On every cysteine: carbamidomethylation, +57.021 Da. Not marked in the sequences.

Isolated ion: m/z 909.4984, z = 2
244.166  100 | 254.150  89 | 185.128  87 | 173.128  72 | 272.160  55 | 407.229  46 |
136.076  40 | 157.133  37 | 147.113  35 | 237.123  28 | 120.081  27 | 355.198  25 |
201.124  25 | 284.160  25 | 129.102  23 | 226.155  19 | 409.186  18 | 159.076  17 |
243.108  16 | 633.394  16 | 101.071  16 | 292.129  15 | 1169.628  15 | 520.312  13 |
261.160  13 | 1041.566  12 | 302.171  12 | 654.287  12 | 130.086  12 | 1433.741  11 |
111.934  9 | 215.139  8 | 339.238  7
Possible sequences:
1. LASITYQNFFLLYPK (almost certain, 99%)
Modifications: none
Error: +3.2 ppm
From protein: Protein translocase subunit SecA (secA, Q55357)
Neutral mass: 1816.982 Da
Termini: one end was not made by the enzyme
Explained peaks: y1 +K = 147.113, y2 +P = 244.166, y3 +Y = 407.229, y4 +L = 520.312, y5 +L = 633.394, y8 +NFF = 1041.566, y9 +Q = 1169.628, y11 +TY = 1433.741, b2 +LA = 185.128, b3 +S = 272.160, y1-H2O = 129.102, y1-NH3 = 130.086, y2-H2O = 226.155, b3-H2O = 254.150, a2 = 157.133, AS internal = 159.076, SI-CO internal = 173.128, SI internal = 201.124, IT internal = 215.139, QN internal = 243.108, FL internal = 261.160, SIT-H2O internal = 284.160, YQ internal = 292.129, SIT internal = 302.171, NFF internal = 409.186, immonium Q = 101.071, immonium F = 120.081, immonium Y = 136.076

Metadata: The sample was sourced from Synechococcus elongatus PCC 7942 = FACHB-805. Sample conditions: strain: PCC 7942; material: isolated thylakoid membranes; genotype: wild type; medium: BG11; treatment: growth light (40 µmol photons m-2 s-1); time: 14 days. Digest: trypsin. Spectra were acquired on Q Exactive.